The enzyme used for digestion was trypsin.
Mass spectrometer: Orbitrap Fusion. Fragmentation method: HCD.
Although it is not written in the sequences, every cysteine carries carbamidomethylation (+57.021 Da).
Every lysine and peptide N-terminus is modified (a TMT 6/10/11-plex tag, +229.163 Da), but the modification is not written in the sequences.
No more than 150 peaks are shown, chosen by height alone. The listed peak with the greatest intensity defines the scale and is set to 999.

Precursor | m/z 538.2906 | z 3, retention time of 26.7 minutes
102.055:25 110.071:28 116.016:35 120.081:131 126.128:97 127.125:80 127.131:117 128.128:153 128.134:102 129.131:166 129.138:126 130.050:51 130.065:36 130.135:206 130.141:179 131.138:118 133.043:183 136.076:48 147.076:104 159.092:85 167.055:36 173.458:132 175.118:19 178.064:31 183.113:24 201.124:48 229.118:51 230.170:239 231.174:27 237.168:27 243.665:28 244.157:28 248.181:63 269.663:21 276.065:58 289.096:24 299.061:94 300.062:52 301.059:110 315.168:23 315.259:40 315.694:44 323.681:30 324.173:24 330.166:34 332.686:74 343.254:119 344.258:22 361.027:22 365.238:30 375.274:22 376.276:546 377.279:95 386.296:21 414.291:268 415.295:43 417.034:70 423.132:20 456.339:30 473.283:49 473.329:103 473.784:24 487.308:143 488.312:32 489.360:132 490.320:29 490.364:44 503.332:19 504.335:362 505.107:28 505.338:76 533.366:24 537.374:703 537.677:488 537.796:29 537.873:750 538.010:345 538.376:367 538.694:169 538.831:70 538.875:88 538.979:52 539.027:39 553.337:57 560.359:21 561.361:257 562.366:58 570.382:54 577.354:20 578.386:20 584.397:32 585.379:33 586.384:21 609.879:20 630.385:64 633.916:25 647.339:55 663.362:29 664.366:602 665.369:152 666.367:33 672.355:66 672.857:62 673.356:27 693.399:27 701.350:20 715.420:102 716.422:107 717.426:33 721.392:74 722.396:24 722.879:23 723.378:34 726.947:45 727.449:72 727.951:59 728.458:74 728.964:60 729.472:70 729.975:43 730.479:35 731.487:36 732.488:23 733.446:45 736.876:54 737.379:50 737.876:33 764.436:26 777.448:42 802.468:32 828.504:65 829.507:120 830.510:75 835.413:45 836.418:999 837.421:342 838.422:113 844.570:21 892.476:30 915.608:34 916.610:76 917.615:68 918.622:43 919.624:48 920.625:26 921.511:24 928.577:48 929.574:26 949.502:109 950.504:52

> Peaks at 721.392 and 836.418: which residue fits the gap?
For a gap of 115.026, the match is aspartate (D), with residue mass 115.027.

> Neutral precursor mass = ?
M = (m/z − 1.00728) × 3 = 1611.850 Da.

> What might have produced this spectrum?
LAFCDICQK
Estimated confidence: 99%

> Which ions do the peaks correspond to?
376.276: y1 | 504.335: y2 | 664.366: y3 | 332.686: y3²⁺ | 777.448: y4 | 892.476: y5 | 343.254: b1 | 414.291: b2 | 561.361: b3 | 721.392: b4 | 836.418: b5 | 949.502: b6 | 487.308: y2-NH3 | 244.157: y2-NH3²⁺ | 647.339: y3-NH3 | 324.173: y3-NH3²⁺ | 315.259: a1 | 386.296: a2 | 533.366: a3 | 693.399: a4 | 921.511: a6 | 201.124: int(DI-CO) | 229.118: int(DI) | 276.065: int(CD) | 289.096: int(CQ) | 423.132: int(FCD) | 120.081: immonium F | 133.043: immonium C(cam) | 230.170: tag ion | 126.128: tag reporter | 127.125: tag reporter | 127.131: tag reporter | 128.128: tag reporter | 128.134: tag reporter | 129.131: tag reporter | 129.138: tag reporter | 130.135: tag reporter | 130.141: tag reporter | 131.138: tag reporter | 231.174: tag ion 13C | 344.258: b1 13C | 377.279: y1 13C | 415.295: b2 13C | 488.312: y2-NH3 13C | 505.338: y2 13C | 562.366: b3 13C | 665.369: y3 13C | 666.367: y3 13C2 | 722.396: b4 13C | 837.421: b5 13C | 838.422: b5 13C2 | 950.504: b6 13C

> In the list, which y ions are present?
y1, y2, y3, y4 and y5.

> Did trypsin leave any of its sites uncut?
The peptide contains none.

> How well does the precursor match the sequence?
-1.2 ppm, based on a calculated m/z of 538.2912.